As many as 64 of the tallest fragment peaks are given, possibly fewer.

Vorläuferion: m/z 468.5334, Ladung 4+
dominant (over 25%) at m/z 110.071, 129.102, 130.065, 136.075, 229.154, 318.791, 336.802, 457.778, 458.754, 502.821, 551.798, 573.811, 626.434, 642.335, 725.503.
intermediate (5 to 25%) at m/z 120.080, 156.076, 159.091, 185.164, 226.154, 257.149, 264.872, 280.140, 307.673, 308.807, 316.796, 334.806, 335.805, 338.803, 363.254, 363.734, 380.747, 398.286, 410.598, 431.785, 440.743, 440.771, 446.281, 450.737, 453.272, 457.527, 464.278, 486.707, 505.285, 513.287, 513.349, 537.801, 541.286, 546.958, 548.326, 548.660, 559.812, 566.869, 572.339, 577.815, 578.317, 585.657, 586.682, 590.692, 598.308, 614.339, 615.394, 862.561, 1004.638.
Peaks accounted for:
229.154,y2 +PI
513.349,y4 +RK
626.434,y5 +L
725.503,y6 +V
363.254,y6^2+
862.561,y7 +H
431.785,y7^2+
1004.638,y9 +AA
502.821,y9^2+
566.869,y10^2+ +K
615.394,y11^2+ +P
410.598,y11^3+
590.692,y15^3+
541.286,b4
642.335,b5 +T
505.285,b9^2+
573.811,b10^2+ +H
548.326,b14^3+
614.339,b11-18^2+
464.278,precursor-17^4+
280.140,int(AAH)
398.286,int(LRK)
110.071,imm. H
159.091,imm. W
548.660,b14^3+ M+1
Call: TPRWTPKAAHVLRKPI, probability 99%
Chemical formula: C87H143N27O19
Monoisotopic mass: 1870.1054 Da
Bonds covered: 10 of 15
Measured neutral mass: 1870.104 Da

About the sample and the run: The sample was prepared from Homo sapiens. Experimental condition: material: tumor tissue; clinical group: clear cell renal cell carcinoma; extract: HLA class II peptides (Tü39 and L243 immunoprecipitation). Keep in mind that nobody digested this sample with a protease before measuring it. MS instrument: LTQ Orbitrap | fragmentation: HCD.